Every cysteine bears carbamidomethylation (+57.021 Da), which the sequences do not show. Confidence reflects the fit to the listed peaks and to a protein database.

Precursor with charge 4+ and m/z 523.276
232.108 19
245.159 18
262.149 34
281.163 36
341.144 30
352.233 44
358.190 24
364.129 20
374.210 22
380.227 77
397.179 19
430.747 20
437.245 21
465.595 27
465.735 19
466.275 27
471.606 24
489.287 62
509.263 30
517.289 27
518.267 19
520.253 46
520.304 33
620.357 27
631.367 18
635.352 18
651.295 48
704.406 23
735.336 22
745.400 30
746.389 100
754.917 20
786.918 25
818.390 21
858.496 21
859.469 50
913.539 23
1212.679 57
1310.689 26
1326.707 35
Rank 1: QGIVHLDLKPE(-h2o)NIMCVNK
Estimated probability: 35%
Neutral mass: 2089.075 Da
Identified fragments:
281.163  b3-H2O
380.227  b4-H2O
517.289  b5-H2O
518.267  b5-NH3
520.253  y4
631.367  b6-NH3
651.295  y5
745.400  b7-H2O
746.389  b7-NH3
858.496  b8-H2O
859.469  b8-NH3
1212.679  b11
1326.707  b12

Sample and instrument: Derived from Mus musculus. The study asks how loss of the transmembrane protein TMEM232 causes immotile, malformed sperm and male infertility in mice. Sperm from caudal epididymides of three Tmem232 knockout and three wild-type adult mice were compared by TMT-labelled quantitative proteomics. Sample details: material: sperm from caudal epididymis; time: 8 weeks old; multiplexed genotypes: Tmem232 knockout and wild type. Proteins were proteolysed with trypsin. Note that the instrument was timsTOF Pro. Fragment m/z values are singly charged equivalents where a charge could be assigned, and as recorded otherwise.